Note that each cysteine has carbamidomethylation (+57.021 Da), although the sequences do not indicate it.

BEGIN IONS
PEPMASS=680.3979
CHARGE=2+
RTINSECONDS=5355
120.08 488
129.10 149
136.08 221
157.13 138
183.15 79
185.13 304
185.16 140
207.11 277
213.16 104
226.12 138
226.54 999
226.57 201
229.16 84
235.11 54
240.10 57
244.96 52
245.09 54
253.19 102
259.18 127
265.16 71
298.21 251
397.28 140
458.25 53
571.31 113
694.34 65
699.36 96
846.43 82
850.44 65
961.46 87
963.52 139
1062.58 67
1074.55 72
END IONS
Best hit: LAIVLDDKVQFV
How sure: 0.90
PTMs: none; Elemental formula: C64H106N14O18; Bond coverage: 5 of 11; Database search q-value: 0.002; Taxon: Fervidobacterium changbaicum; Specificity: one end was not made by the enzyme
Peak annotations: 265.16 -> y2, 850.44 -> y7, 963.52 -> y8, 1062.58 -> y9, 185.13 -> b2, 298.21 -> b3, 397.28 -> b4, 157.13 -> a2, 120.08 -> Imm-F

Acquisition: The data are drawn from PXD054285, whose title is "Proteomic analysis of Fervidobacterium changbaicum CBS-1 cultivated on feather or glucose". Organism of origin: Fervidobacterium changbaicum. Experimental condition: strain: CBS-1; genome: CP026721. Digestion enzyme: trypsin. Instrument used: Orbitrap Exploris 480.